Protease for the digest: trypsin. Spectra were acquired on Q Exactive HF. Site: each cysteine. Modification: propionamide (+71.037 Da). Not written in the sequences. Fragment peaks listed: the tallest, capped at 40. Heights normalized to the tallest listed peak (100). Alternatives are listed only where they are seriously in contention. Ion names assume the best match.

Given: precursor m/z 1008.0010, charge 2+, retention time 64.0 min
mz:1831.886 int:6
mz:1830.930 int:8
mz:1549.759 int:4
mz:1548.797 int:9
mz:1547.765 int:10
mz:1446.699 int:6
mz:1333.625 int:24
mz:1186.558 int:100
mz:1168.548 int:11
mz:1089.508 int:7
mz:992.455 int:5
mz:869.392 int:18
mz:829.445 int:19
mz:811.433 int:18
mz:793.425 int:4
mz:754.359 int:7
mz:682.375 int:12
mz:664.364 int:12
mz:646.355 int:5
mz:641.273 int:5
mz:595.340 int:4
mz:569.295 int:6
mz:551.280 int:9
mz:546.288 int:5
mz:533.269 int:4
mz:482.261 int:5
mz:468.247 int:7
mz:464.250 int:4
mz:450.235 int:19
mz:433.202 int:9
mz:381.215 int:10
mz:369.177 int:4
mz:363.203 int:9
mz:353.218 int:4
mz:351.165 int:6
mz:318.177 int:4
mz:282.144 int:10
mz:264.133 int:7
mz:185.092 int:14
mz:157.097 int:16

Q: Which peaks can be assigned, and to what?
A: y_3 (318.177), y_4 (433.202), y_5 (546.288), y_9 (992.455), y_10 (1089.508), y_11 (1186.558), y_12 (1333.625), y_13 (1446.699), y_14 (1547.765), y_17 (1830.930), b_2 (185.092), b_3 (282.144), b_4 (369.177), b_5 (468.247), b_6 (569.295), b_7 (682.375), b_8 (829.445), y_11-H2O (1168.548), b_3-H2O (264.133), b_4-H2O (351.165), b_5-H2O (450.235), b_6-H2O (551.280), b_7-H2O (664.364), b_8-H2O (811.433), a_2 (157.097), internal-PPSV (381.215), internal-PPSVT (482.261), internal-PPSVTL (595.340), internal-PPSTEE (641.273)

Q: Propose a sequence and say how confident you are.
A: SPPSVTLFPPSTEELN[+0.9840]GNK - 0.98